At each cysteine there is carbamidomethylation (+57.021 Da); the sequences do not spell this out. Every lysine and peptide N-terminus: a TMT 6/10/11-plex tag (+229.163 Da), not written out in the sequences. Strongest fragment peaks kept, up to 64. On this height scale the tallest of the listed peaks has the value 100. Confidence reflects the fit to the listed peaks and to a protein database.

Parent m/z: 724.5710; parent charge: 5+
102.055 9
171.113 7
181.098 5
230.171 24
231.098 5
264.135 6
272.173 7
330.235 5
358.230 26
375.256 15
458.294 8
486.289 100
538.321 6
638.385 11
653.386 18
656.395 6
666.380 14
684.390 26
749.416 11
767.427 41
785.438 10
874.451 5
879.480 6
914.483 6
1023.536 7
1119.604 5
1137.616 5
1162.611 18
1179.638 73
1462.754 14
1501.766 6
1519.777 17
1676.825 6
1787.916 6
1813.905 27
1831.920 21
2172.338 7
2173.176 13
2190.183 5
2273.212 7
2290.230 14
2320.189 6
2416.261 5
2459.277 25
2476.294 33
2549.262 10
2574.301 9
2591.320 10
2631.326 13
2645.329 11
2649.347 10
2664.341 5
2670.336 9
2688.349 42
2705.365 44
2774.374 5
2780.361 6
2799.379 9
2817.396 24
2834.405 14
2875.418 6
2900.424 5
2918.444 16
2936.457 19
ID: QQPTTEGGDGETKPSQGPADGSRPEPQRPR (0.99)
Molecular formula: C144[13C]8H246N46[15N]2O54
Calculated monoisotopic mass: 3617.8188 Da
Error: -0.1 ppm
Neutral mass: 3617.819 Da
Residues the ladder does not order: P3-T4, G10-E11, T12-K13, P14-Q16, P18-D20, G21-R23, P24-E25, P26-R28, P29-R30
Fragment ions: {"immonium E": 102.055, "tag ion": 230.171, "int(TE)": 231.098, "y2+": 272.173, "a1+": 330.235, "b1+": 358.230, "a2+": 458.294, "b2+": 486.289, "y4-H2O+": 538.321, "y5+": 653.386, "a4+": 656.395, "b4-H2O+": 666.380, "b4+": 684.390, "b5-H2O+": 767.427, "b5+": 785.438, "y7+": 879.480, "b6+": 914.483, "y10-NH3+": 1162.611, "y10+": 1179.638, "y13+": 1462.754, "y14-H2O+": 1501.766, "y14+": 1519.777, "b13+": 1787.916, "y17-H2O+": 1813.905, "y17+": 1831.920, "y19-NH3+": 2273.212, "y19+": 2290.230, "y21-NH3+": 2459.277, "y21+": 2476.294, "y22-NH3+": 2574.301, "y22+": 2591.320, "y23-NH3+": 2631.326, "y24-NH3+": 2688.349, "y24+": 2705.365, "y25-NH3+": 2817.396, "y25+": 2834.405, "y26-NH3+": 2918.444}

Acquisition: Sample: Homo sapiens. Sample conditions: strain: iPSC line with NKX2-1 GFP and SFTPC tdTomato reporters; material: iPSC-derived alveolar epithelial type 2 cells; genotype: doxycycline-inducible KRAS G12D in AAVS1; extract: whole proteome; tmt mix: doxycycline vs vehicle. The digestion used trypsin. The mass spectrometer was Q Exactive HF-X. Charge deconvolution was applied to those fragments whose charge was readable.